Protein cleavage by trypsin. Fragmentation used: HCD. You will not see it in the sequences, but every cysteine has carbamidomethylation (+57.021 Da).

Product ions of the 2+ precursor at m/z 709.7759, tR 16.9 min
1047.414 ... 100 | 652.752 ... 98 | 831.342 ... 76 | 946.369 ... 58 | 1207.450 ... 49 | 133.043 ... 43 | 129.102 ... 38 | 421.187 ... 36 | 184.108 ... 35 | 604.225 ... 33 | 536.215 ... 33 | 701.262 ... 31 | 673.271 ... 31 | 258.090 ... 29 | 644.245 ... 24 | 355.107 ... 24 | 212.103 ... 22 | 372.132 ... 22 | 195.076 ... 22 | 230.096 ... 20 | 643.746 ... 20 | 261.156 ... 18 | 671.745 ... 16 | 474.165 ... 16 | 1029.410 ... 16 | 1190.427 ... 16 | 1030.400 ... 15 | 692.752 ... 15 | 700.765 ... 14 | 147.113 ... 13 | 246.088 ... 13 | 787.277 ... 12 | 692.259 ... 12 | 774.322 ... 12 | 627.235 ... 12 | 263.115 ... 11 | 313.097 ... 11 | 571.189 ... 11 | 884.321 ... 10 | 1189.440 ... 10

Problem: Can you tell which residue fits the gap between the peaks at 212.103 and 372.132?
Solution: The gap is 160.029, which matches cysteine (C) with carbamidomethylation, residue mass 160.031.

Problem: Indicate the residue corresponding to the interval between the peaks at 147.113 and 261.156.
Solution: That is a gap of 114.043, so it matches asparagine (N) (residue mass 114.043).

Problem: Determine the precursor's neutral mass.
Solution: It is 1417.537 Da, since (m/z − 1.00728) × 2 gives that value.

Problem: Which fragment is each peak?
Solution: y1 +K = 147.113 | y2 +N = 261.156 | y3 +C = 421.187 | y4 +D = 536.215 | y5 +H = 673.271 | y6 +T = 774.322 | y7 +G = 831.342 | y8 +D = 946.369 | y9 +T = 1047.414 | y10 +C = 1207.450 | y10++ = 604.225 | y11++ +P = 652.752 | b2 +NP = 212.103 | b3 +C = 372.132 | y1-H2O = 129.102 | y9-H2O = 1029.410 | y9-NH3 = 1030.400 | y10-H2O = 1189.440 | y10-NH3 = 1190.427 | y11-H2O++ = 643.746 | y11-NH3++ = 644.245 | b2-NH3 = 195.076 | b3-NH3 = 355.107 | b5-NH3 = 571.189 | a2 = 184.108 | precursor-H2O++ = 700.765 | precursor-NH3++ = 701.262 | internal PC-CO = 230.096 | internal PC = 258.090 | internal PCTD = 474.165 | imm C(cam) = 133.043

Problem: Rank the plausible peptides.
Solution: NPCTDGTHDCNK
Probability correct: 99%